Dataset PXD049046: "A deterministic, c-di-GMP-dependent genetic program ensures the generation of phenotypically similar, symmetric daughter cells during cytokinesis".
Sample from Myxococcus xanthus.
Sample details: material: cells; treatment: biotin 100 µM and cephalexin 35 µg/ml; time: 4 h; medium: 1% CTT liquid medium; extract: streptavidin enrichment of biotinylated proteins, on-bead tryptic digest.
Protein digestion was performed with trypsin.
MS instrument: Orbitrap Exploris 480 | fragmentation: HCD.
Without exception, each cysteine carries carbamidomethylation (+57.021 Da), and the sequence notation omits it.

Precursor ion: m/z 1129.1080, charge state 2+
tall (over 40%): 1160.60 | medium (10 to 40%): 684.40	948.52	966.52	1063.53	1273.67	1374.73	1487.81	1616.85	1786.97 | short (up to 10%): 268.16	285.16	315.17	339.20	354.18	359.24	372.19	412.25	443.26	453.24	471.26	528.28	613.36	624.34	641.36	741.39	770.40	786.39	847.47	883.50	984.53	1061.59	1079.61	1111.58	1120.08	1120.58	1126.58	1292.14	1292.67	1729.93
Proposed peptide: VGQSVGIELTLPDTYPVEALR
ID confidence: 99%
Could also be: nothing close
PTMs: none; Chemical formula: C101H165N25O33; Mass error: +0.6 ppm; Intensity explained: 89%; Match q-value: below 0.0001; Species: Myxococcus xanthus; Measured neutral mass: 2256.201 Da
Fragment annotation: y10 1160.60 | y12 1374.73 | y14 1616.85 | y16 1786.97 | y11 1273.67 | y13 1487.81 | y6 684.40 | b10-H2O 966.52 | y9 1063.53 | y8 948.52 | precursor-NH3++ 1120.58 | QSV internal 315.17 | b11-H2O 1079.61 | b13-NH3 1292.67 | b4-H2O 354.18 | b8 770.40 | b9 883.50 | b3 285.16 | b5-H2O 453.24 | b7 641.36 | b7-NH3 624.34 | b5 471.26 | b10 984.53 | b6 528.28 | y3 359.24 | y7 847.47 | y15 1729.93 | b4 372.19 | a5 443.26